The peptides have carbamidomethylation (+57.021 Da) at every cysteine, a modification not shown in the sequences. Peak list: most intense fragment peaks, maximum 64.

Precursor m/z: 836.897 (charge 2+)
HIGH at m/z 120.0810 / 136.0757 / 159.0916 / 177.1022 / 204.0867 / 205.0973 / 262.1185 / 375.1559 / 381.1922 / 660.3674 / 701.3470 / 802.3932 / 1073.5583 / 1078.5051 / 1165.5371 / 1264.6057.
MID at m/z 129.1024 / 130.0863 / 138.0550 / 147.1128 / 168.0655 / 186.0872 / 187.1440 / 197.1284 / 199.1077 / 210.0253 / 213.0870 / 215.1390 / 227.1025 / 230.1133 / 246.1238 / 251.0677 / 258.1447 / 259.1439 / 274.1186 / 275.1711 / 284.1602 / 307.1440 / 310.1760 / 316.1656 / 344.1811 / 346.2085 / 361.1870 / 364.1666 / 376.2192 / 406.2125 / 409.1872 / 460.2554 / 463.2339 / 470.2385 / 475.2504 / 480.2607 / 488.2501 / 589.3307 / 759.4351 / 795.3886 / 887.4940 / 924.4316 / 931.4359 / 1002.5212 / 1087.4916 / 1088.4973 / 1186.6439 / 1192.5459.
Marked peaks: Imm-F = 120.0810, y1-H2O = 129.1024, y1-NH3 = 130.0863, y1 = 147.1128, a2 = 177.1022, TP internal = 199.1077, b2 = 205.0973, PE internal = 227.1025, y2-NH3 = 258.1447, b3 = 262.1185, y2 = 275.1711, y3 = 346.2085, a4 = 381.1922, b4 = 409.1872, y4 = 475.2504, y6 = 701.3470, y7 = 802.3932, y8 = 931.4359, y9 = 1078.5051, y10 = 1165.5371, y11 = 1264.6057
Proposed sequence: GFGFVSFETPEEAQK (99%)
Molecular formula: C77H109N17O25
Monoisotopic mass: 1671.7781 Da
Backbone bonds with an ion: 12 of 14
Protein's organism: Porites lobata
Precursor neutral mass: 1671.779 Da

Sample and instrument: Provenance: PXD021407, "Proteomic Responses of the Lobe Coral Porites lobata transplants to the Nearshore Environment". The sample was taken from Porites lobata. Sample conditions: material: coral fragment; extract: host S9 post-mitochondrial protein fraction, tryptic digest. The sample was digested using trypsin. MS2 spectra: HCD, acquired on Q Exactive.